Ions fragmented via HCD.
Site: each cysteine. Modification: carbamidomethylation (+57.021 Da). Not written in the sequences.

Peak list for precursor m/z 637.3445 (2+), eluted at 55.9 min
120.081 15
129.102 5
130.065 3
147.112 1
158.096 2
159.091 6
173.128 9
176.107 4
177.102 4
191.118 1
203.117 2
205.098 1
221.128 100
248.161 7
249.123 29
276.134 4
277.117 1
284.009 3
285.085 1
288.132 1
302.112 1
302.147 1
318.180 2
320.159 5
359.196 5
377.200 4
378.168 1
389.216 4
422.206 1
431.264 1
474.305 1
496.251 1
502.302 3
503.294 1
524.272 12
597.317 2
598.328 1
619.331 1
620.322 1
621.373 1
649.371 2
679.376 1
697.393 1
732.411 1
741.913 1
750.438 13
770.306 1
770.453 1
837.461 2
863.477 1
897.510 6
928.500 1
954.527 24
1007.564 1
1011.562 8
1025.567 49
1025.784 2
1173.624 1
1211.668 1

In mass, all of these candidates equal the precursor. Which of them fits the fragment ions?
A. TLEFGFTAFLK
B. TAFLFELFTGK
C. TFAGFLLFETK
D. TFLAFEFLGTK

C, sequence TFAGFLLFETK. Matched b and y ion counts: 1 for A, 3 for B, 10 for C and 4 for D.

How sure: 99%
Fragment ions: [(147.112, "y1+"), (248.161, "y2+"), (377.200, "y3+"), (524.272, "y4+"), (750.438, "y6+"), (897.510, "y7+"), (954.527, "y8+"), (1025.567, "y9+"), (249.123, "b2+"), (320.159, "b3+"), (129.102, "y1-H2O+"), (359.196, "y3-H2O+"), (620.322, "y5-NH3+"), (1007.564, "y9-H2O+"), (302.147, "b3-H2O+"), (732.411, "b7-H2O+"), (221.128, "a2+"), (177.102, "GF-CO internal"), (205.098, "GF internal"), (276.134, "FAG internal"), (277.117, "FE internal"), (318.180, "GFL internal"), (378.168, "FET internal"), (389.216, "AGFL internal"), (431.264, "GFLL internal"), (120.081, "imm F")]